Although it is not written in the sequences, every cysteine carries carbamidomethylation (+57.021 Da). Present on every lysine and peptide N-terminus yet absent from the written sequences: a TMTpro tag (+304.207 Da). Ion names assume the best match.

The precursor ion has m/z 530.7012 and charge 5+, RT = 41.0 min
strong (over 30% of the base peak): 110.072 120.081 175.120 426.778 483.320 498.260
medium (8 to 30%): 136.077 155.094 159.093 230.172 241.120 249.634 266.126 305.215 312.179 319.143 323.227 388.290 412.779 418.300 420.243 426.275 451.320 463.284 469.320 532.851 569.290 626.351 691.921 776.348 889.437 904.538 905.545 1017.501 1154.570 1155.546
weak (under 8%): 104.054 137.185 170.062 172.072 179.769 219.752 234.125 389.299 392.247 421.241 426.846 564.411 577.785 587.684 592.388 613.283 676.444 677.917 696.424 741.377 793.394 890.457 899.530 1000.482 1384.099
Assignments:
ion	m/z
imm H	110.072
imm F	120.081
imm Y	136.077
imm W	159.093
internal GN	172.072
y(1)	175.120
y(3)-NH3++	241.120
y(3)++	249.634
internal HQ	266.126
whole tag	305.215
y(2)	312.179
internal FGN	319.143
a(1)	392.247
b(1)	420.243
b(2)++	426.778
b(3)++	483.320
y(3)	498.260
b(4)++	532.851
y(8)++	577.785
b(10)+++	587.684
y(4)	613.283
b(7)++	691.921
y(5)	776.348
y(12)++	793.394
y(6)	889.437
y(14)-H2O++	890.457
y(7)	1017.501
Assignment: DKIVFGNIHQIYDWHR
Reliability: 0.99
Elemental formula: C111[13C]14H187N29[15N]4O30; Monoisotopic mass: 2648.4473 Da; Precursor mass error: +8.4 ppm; Matched intensity: 68%; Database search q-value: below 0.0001; Protein: Triple functional domain protein (Trio, Q0KL02); Residues the ladder does not order: F5-N7

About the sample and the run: Species of origin: Mus musculus. Experimental condition: material: medial prefrontal cortex. The proteins were cleaved with trypsin. Instrument = Orbitrap Fusion Lumos.